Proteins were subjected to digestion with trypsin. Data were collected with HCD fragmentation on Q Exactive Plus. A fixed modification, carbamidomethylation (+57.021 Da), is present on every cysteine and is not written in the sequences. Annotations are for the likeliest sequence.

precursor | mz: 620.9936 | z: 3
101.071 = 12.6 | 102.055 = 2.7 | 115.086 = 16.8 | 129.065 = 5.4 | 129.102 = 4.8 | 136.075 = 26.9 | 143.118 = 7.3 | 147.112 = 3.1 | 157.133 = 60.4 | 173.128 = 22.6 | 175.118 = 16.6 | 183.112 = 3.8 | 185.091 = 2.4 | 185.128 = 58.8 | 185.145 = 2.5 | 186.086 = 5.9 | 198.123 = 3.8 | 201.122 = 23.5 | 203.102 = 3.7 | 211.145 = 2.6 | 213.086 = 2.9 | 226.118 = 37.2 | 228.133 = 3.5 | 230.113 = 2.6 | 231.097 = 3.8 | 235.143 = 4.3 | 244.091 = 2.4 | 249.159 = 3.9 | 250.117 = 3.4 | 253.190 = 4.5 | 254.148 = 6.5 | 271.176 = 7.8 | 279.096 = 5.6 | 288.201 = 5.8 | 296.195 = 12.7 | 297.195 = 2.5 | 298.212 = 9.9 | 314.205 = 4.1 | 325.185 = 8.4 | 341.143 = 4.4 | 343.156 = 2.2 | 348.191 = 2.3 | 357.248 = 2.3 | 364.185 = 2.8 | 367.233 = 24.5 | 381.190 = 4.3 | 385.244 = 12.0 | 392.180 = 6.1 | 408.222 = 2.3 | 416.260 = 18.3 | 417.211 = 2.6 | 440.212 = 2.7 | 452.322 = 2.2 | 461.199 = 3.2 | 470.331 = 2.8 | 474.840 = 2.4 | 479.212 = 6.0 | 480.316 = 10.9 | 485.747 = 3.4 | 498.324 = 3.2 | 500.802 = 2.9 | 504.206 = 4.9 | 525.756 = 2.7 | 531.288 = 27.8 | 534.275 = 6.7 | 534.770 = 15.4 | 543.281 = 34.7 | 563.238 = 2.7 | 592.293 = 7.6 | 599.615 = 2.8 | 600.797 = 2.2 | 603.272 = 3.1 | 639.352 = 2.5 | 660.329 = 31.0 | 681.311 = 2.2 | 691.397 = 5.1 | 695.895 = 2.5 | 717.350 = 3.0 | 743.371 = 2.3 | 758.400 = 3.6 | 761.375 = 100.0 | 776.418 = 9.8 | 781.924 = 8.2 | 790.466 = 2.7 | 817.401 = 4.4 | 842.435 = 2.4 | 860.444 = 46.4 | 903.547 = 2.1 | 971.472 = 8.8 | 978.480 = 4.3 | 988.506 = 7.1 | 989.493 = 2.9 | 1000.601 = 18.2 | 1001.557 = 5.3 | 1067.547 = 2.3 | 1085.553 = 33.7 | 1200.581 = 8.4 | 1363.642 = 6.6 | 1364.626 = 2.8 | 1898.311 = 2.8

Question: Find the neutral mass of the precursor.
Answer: 1859.959 Da. Working: subtract the proton mass 1.00728 from the m/z, then multiply by 3.

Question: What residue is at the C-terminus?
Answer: The residue is arginine (R).

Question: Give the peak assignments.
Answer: 101.071 = immonium Q, 102.055 = immonium E, 136.075 = immonium Y, 157.133 = a2, 173.128 = int. LS-28, 175.118 = y1, 183.112 = int. LS-18, 185.091 = int. DP-28, 185.128 = b2, 198.123 = int. PQ-28, 201.122 = int. LS, 203.102 = int. TE-28, 213.086 = int. DP, 226.118 = int. PQ, 228.133 = int. QV, 231.097 = int. TE, 244.091 = int. DQ, 271.176 = y2-17, 279.096 = int. YD, 288.201 = y2, 296.195 = int. LLS-18, 298.212 = b3, 314.205 = int. LLS, 325.185 = int. PQV, 341.143 = int. DPQ, 357.248 = a4, 364.185 = int. SIY, 367.233 = b4-18, 381.190 = y6^2+, 385.244 = b4, 392.180 = int. IYD, 416.260 = y3, 440.212 = int. DPQV, 470.331 = a5, 479.212 = int. SIYD, 480.316 = b5-18, 485.747 = y8-18^2+, 498.324 = b5, 504.206 = int. YDPQ, 531.288 = y4, 534.275 = y9-18^2+, 534.770 = y9-17^2+, 543.281 = y9^2+, 600.797 = y10^2+, 660.329 = y5, 743.371 = y6-18, 758.400 = b7-18, 761.375 = y6, 776.418 = b7, 842.435 = y7-18, 860.444 = y7, 971.472 = y8-17, 988.506 = y8, 1067.547 = y9-18, 1085.553 = y9, 1200.581 = y10, 1363.642 = y11

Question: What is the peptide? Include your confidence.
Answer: ALLSIYDPQVTEDQIR
How sure: 0.99
Probably mixed in: AGGLGDLNYPLVSDLTKK, 3+, precursor 621.01. Ions: 129.065 = b2, 147.112 = y1, 186.086 = b3, 691.397 = y6, 790.466 = y7, 903.547 = y8, 1000.601 = y9